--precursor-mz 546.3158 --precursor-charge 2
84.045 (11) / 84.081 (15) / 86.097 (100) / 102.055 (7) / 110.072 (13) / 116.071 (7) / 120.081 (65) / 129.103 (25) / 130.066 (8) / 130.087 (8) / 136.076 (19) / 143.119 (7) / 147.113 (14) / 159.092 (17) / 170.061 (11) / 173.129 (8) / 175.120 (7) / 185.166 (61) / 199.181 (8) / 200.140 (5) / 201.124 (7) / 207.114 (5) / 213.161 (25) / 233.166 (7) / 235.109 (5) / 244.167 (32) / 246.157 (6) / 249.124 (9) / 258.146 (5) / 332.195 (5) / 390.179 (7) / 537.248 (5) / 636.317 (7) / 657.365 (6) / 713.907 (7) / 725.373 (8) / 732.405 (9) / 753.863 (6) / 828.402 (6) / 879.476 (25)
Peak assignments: 147.113: y1 +K, 244.167: y2 +P, 732.405: y6, 879.476: y7 +F, 213.161: b2 +VL, 129.103: y1-H2O, 130.087: y1-NH3, 185.166: a2, 390.179: internal FNQ, 537.248: internal FNQF, 84.045: immonium Q-NH3, 84.081: immonium K-NH3, 86.097: immonium L/I, 120.081: immonium F
Proposed peptide: VLFNQFVPK (0.99)
Modifications: none; Calculated mass: 1090.6175 Da; Precursor mass error: -0.4 ppm; Matched intensity: 66%; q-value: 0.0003

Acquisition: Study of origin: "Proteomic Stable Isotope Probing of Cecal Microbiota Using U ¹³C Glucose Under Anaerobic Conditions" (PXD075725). Conditions of this sample: organism: mouse cecal microbiota; treatment: 100% U-13C glucose labelling; medium: deoxygenated M9 medium with 0.3 g/L sodium thioglycolate; setting: anaerobic incubation. Cleaved with trypsin. MS/MS on Orbitrap Fusion Lumos, fragmentation by HCD.